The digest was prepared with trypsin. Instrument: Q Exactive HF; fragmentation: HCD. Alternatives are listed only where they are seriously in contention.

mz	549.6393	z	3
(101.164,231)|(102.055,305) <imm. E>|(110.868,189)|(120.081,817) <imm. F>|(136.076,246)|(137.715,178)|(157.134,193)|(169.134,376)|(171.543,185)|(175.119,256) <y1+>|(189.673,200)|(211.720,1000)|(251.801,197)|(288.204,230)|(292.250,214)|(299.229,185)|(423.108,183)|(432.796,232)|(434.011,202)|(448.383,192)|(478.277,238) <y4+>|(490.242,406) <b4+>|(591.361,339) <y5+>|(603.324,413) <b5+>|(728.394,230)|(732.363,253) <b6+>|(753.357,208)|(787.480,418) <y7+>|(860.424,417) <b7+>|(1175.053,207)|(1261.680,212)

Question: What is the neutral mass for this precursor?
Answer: A neutral mass of 1645.896 Da follows from (m/z − 1.00728) × 3.

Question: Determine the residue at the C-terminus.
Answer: The residue is arginine (R).

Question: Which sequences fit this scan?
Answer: RADFLEQPVLGFVR (0.99)

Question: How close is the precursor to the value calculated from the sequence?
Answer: m/z calculated: 549.6386. Resulting error: +1.2 ppm.

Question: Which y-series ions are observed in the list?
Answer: y1, y4, y5 and y7.

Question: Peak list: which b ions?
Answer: b4, b5, b6 and b7.

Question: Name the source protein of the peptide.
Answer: Band 3 anion transport protein (SLC4A1, P02730), residues 233 to 246.